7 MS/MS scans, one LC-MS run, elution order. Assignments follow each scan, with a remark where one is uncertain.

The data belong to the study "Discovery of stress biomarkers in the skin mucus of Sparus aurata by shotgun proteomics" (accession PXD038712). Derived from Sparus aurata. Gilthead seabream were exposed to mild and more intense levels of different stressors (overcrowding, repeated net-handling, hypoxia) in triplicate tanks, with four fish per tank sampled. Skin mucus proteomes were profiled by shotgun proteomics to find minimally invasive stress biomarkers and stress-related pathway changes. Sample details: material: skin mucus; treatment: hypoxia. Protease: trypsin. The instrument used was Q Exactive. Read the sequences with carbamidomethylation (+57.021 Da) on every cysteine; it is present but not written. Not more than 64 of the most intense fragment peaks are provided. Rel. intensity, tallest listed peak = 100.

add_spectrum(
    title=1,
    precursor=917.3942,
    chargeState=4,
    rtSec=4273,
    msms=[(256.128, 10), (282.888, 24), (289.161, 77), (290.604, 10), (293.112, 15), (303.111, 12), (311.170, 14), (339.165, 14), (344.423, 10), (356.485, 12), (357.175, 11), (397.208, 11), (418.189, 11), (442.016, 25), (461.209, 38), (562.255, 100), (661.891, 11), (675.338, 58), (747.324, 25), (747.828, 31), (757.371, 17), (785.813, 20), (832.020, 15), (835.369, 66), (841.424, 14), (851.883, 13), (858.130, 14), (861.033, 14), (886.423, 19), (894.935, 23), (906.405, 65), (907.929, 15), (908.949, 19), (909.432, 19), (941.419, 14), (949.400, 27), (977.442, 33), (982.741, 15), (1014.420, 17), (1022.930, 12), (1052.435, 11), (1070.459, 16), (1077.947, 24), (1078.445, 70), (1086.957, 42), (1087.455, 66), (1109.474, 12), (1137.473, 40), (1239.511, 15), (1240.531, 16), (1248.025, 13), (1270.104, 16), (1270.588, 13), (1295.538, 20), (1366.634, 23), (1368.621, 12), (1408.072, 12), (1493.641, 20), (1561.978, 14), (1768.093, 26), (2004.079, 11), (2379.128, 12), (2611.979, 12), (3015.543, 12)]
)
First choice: QKAEDAHIDAHYYEQDEEPTGTCAACITGDNR isolated at M+1 (highly likely)
Explained intensity: 58%
Source protein: adenosine kinase (ADK, A0A671YU26)
Peak assignments:
mz,ion
562.255,y5
289.161,y2
1078.445,b18-NH3++
1087.455,b18++ isotope
835.369,y7
906.405,y8
675.338,y6
1086.957,b18++
1137.473,y10
461.209,y4
977.442,y9
747.828,y14++ isotope
949.400,b16-NH3++
747.324,y14++
1077.947,b18-H2O++
1493.641,y14
1295.538,y12
293.112,internal YE
311.170,b3-NH3
303.111,internal CAA
418.189,y7++
357.175,internal PTGT
256.128,internal PTG

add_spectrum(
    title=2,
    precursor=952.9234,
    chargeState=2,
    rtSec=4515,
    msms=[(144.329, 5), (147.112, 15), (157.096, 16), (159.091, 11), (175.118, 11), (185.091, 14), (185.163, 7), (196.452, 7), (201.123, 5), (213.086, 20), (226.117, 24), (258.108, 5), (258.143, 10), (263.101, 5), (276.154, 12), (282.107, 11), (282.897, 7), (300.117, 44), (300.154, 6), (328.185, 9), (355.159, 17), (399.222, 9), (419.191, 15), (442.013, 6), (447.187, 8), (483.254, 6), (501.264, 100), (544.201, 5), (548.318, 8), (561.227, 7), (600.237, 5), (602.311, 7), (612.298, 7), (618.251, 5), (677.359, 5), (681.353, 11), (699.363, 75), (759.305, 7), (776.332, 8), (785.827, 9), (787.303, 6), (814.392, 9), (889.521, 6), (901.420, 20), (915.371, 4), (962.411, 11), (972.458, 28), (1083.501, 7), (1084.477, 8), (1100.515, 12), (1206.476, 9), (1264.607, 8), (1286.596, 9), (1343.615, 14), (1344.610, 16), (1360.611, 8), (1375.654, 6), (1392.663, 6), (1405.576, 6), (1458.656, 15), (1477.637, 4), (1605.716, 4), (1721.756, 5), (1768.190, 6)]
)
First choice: SPDFNGWQASDPTPQEK isolated at M+1 (more likely than not); alternatively SPDFN[Deamidated]GWQASDPTPQEK (less likely)
Source protein: Protein-glutamine gamma-glutamyltransferase 2 (TGM2, A0A671XK09)
Peak assignments, assuming the first:
mz,ion
501.264,y4
699.363,y6
300.117,b3
972.458,y9
226.117,internal PQ
901.420,y8
213.086,internal PD
355.159,internal PQE
157.096,a2
1344.610,y12 isotope
147.112,y1
419.191,a4
1343.615,y12
185.091,b2
276.154,y2
1100.515,y10
282.107,b3-H2O
681.353,y6-H2O
159.091,imm(W)
258.143,y2-H2O
1286.596,y11
814.392,y7
447.187,b4
602.311,y5
561.227,b5
483.254,y4-H2O
787.303,b7-NH3
618.251,b6
544.201,b5-NH3
263.101,internal DF
600.237,b6-H2O
258.108,internal QE

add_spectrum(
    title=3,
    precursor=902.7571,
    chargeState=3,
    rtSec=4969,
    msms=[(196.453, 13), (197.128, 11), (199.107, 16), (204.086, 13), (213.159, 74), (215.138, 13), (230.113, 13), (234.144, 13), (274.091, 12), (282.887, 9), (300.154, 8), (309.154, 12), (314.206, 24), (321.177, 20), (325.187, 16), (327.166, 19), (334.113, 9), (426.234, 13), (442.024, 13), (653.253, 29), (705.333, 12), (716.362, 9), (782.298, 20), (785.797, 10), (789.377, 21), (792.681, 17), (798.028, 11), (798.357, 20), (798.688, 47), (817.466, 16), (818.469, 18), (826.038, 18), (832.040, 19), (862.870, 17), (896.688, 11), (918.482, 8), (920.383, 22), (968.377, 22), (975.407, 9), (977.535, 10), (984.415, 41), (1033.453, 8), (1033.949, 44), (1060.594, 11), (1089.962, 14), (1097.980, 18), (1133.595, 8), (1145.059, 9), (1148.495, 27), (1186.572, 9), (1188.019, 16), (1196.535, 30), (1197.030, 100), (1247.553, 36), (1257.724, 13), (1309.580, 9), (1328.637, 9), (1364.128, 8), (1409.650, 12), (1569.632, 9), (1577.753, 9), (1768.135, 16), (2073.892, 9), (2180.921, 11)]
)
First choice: VLTPTQVQN[Deamidated]RPTCIEWEGCDSSK (highly likely)
Mass error: +2.6 ppm
Explained intensity: 62%
Source protein: Phosphatidylethanolamine binding protein 1 (pebp1, A0A671XG20)
Peak assignments:
mz,ion
1197.030,y20++
213.159,b2
798.688,y20+++ isotope
1033.949,y17++
984.415,y16++
1247.553,y21++
653.253,y6
1148.495,y19++
314.206,b3
968.377,y8
920.383,y15++
321.177,y3
782.298,y7
798.357,y20+++
327.166,internal PTQ
832.040,y21+++
1097.980,y18++
862.870,y14++
1188.019,y20-H2O++
199.107,internal TP
230.113,internal TQ
215.138,internal LT
426.234,internal PTQV
234.144,y2
309.154,internal PTQ-H2O
197.128,internal LT-H2O
975.407,y16-H2O++
300.154,internal TPT

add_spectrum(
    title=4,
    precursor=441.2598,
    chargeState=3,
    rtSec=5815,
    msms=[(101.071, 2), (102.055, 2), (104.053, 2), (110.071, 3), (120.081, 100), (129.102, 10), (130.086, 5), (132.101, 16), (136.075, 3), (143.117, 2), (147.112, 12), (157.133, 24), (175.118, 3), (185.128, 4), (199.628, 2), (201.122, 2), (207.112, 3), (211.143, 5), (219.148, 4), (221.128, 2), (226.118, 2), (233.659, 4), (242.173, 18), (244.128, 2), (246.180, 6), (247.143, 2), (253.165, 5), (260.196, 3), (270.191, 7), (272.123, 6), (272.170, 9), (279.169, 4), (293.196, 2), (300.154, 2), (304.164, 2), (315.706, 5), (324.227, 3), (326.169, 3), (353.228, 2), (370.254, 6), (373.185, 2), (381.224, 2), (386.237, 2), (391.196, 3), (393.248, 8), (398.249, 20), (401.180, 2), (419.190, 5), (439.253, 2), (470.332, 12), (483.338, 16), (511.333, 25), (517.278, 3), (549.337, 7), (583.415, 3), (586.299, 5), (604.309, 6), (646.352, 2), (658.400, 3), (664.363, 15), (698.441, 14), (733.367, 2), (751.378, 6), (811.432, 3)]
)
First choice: LRQIFN[Deamidated]GVFVK (almost certain)
Mass error: +1.6 ppm
Explained intensity: 59%
Source protein: Large ribosomal subunit protein uL30 (RPL7, A0A671XS97)
Peak assignments:
mz,ion
120.081,imm(F)
511.333,b4
398.249,b3
483.338,a4
664.363,y6
147.112,y1
129.102,y1-H2O
393.248,y3
549.337,y5
270.191,b2
272.123,internal N[Deamidated]GV
370.254,a3
246.180,y2
253.165,b2-NH3
130.086,y1-NH3
419.190,internal FN[Deamidated]GV
219.148,internal VF-CO
811.432,y7
658.400,b5
304.164,internal GVF
247.143,internal VF
199.628,b3++
381.224,b3-NH3
101.071,imm(Q)

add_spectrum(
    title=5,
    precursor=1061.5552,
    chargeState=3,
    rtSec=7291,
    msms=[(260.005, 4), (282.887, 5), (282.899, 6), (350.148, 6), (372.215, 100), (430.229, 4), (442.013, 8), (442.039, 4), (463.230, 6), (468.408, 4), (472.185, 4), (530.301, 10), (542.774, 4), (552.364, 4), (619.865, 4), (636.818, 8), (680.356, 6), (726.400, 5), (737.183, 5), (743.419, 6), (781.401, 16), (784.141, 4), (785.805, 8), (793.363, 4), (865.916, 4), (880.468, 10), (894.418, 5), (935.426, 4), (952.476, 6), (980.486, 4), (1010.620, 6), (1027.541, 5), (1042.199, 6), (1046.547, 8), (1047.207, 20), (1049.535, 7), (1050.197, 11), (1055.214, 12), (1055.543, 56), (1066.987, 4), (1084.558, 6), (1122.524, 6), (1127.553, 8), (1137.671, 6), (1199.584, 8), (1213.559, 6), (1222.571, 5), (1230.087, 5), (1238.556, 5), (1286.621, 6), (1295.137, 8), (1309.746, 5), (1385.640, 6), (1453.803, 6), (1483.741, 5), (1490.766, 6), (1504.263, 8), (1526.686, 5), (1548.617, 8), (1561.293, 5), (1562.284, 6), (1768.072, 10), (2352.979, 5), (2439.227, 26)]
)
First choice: RLLNLLSQAQTASGPMVEQASQDGRGQAVR isolated at M+1 (highly likely)
Explained intensity: 51%
Source protein: Apolipoprotein A-II (apoa2, A0A671WM58)
Peak assignments:
mz,ion
372.215,y7++
1055.543,p-NH3+++
2439.227,b23
1055.214,p-H2O+++
530.301,y5
1504.263,b29++
1127.553,y11-NH3
1046.547,b20-NH3++
636.818,y12++
1286.621,y25++
743.419,y7
1137.671,b10
1453.803,b14
1122.524,y22++
1309.746,b12
1483.741,y14-NH3
726.400,y7-NH3
1230.087,y24++
619.865,b11++

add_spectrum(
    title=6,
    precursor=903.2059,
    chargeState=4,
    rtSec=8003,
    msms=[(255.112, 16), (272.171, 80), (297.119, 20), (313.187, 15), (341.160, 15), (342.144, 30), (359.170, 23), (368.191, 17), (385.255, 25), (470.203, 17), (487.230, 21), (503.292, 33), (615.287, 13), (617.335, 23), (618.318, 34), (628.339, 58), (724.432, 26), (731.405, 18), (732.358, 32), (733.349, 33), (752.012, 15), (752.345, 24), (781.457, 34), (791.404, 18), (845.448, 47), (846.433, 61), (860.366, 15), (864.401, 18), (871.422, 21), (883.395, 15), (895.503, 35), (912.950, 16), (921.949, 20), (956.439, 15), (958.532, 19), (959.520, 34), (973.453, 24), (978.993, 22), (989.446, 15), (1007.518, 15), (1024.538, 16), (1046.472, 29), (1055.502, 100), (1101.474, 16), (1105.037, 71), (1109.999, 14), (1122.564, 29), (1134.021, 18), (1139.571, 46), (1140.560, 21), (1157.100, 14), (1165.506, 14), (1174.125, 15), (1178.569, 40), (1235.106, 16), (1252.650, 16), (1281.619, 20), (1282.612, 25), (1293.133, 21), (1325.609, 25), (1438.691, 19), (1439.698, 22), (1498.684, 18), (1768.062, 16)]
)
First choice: ALQVVTEHSQLRAETESDDVFIDENGPELLPR isolated at M+2 (highly likely)
Explained intensity: 34%
Source protein: GCN1 activator of EIF2AK4 (GCN1, A0A671VTA2)
Peak assignments:
mz,ion
1055.502,b19++
272.171,y2
1105.037,b20++
1139.571,y10
1178.569,b21++
895.503,y8
618.318,y11-NH3++
781.457,y7
724.432,y6
385.255,y3
1235.106,b22++
1024.538,y9
1252.650,y11
313.187,b3
1007.518,y9-NH3

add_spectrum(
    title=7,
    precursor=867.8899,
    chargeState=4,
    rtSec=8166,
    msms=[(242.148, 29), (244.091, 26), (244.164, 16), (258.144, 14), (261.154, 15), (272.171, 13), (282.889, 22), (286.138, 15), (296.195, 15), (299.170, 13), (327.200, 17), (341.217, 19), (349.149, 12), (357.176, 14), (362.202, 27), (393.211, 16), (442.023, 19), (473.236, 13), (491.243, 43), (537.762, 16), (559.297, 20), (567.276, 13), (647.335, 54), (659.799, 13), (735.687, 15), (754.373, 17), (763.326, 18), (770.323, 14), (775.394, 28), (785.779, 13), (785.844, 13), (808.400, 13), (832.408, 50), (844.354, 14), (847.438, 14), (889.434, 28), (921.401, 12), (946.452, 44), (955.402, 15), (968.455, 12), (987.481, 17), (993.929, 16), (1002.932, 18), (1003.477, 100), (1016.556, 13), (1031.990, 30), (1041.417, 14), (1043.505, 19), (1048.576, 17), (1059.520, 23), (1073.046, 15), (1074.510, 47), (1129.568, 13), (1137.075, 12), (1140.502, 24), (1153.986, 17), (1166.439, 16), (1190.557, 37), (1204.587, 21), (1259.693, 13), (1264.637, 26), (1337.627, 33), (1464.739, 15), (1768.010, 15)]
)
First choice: QLPDKWQHDMFDN[Deamidated]GFSGFNGAAGGGGGAGVETGGK isolated at M+1 (about even); alternatively QLPDKWQHDMFDNGFSGFN[Deamidated]GAAGGGGGAGVETGGK isolated at M+1 (less likely)
Source protein: Aly/REF export factor (ALYREF, A0A671YM08)
Peak assignments, assuming the first:
mz,ion
1003.477,y13
647.335,y7
832.408,y10
1074.510,y14
946.452,y12
491.243,y5
242.148,b2
775.394,y9
889.434,y11
362.202,y4
1002.932,b17++
537.762,y14++
993.929,b17-H2O++
286.138,internal GVE
261.154,y3
357.176,internal AGVE
473.236,y5-H2O
349.149,internal GFSG